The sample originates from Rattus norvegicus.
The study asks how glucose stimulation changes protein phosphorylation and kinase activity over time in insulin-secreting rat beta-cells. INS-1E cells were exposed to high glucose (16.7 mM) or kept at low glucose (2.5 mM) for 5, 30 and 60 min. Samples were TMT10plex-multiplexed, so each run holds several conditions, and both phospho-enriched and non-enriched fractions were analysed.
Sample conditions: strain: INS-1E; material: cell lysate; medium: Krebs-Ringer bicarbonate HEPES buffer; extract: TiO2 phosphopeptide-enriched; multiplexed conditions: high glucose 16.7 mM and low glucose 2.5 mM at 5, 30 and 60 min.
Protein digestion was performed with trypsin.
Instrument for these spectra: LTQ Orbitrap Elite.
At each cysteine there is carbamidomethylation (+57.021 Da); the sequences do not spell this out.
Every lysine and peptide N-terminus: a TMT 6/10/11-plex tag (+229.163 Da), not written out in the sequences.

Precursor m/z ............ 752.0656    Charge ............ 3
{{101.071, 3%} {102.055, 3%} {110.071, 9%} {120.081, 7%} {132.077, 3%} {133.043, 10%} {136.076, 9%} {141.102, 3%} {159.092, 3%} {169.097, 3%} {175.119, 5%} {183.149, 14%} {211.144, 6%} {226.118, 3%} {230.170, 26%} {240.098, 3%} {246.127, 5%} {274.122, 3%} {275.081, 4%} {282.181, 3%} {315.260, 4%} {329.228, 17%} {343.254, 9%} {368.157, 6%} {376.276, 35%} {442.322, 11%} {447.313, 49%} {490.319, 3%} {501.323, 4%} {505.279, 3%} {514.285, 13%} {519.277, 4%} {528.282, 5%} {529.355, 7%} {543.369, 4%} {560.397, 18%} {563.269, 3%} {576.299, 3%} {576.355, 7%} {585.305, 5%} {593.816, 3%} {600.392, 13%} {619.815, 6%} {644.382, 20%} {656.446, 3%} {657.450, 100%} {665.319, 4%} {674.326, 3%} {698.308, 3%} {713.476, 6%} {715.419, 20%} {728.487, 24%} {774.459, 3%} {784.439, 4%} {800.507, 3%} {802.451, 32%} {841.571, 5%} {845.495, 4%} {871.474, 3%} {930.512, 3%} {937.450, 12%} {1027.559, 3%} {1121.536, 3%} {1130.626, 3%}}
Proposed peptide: SLLGLSNS[+79.9663]EPNGSIEAK
Estimated confidence: 50%
Competing matches: SLLGLSNSEPNGS[+79.9663]IEAK - 35%; something else - 15%
Same sequence; the site is what is uncertain.
Protein: Striatin-3 (Strn3, P58405); Precursor neutral mass: 2253.175 Da
Matched peaks for the first candidate: 376.276 y1, 447.313 y2, 576.355 y3, 543.369 b3, 600.392 b4, 713.476 b5, 800.507 b6, 930.512 y7-NH3, 1027.559 y8-NH3, 514.285 y8-NH3^2+, 102.055 imm. E, 230.170 whole tag